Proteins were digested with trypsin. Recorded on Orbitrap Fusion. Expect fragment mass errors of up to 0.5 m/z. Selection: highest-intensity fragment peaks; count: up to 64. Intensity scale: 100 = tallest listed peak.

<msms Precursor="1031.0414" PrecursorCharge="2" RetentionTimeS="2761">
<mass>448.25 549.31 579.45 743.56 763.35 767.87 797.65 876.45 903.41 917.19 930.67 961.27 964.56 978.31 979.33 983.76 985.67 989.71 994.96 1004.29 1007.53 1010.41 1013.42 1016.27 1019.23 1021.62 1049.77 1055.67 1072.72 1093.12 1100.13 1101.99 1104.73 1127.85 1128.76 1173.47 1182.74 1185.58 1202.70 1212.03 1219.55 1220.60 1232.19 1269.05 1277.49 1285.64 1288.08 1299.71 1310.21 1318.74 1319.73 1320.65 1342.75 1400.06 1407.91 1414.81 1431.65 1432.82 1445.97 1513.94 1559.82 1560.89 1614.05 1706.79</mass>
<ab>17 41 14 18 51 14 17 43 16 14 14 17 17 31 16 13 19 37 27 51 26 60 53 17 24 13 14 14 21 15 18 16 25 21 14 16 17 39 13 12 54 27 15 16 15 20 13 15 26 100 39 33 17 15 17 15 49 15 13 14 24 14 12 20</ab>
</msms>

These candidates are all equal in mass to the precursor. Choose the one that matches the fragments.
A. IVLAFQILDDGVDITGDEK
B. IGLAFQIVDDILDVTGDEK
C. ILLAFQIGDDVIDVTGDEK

Answer: B

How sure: firm
Marked peaks: y(4)+ = 448.25, y(5)+ = 549.31, y(7)+ = 763.35, y(8)+ = 876.45, y(9)+ = 989.71, y(10)+ = 1104.73, y(11)+ = 1219.55, y(12)+ = 1318.74, y(13)+ = 1431.65, y(14)+ = 1559.82, y(15)+ = 1706.79, b(7)+ = 743.56, b(10)+ = 1072.72, b(11)+ = 1185.58, b(15)+ = 1614.05, y(13)-NH3+ = 1414.81, b(10)-NH3+ = 1055.67, y(11)+ M+1 = 1220.60, y(12)+ M+1 = 1319.73, y(13)+ M+1 = 1432.82, y(14)+ M+1 = 1560.89